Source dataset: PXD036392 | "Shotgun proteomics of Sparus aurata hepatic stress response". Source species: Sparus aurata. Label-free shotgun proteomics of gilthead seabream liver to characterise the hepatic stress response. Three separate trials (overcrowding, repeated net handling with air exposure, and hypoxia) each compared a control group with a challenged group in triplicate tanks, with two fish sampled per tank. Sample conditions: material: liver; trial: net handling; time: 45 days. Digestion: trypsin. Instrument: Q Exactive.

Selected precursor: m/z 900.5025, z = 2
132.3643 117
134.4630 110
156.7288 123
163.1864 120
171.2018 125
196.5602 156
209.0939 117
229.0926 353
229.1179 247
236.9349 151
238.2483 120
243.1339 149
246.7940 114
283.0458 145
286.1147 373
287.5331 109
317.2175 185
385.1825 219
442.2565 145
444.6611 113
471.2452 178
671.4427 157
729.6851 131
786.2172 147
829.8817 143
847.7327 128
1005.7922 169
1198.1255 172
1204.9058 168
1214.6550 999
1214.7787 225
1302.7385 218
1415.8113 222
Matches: {"NNGVLFENQLLQIGIK": 0.55, "NNGVIFENQLLQIGLK": 0.30}
Peak identities (best match): 229.0926 b2, 286.1147 b3, 317.2175 y3, 385.1825 b4, 671.4427 y6, 1302.7385 y11, 1415.8113 y12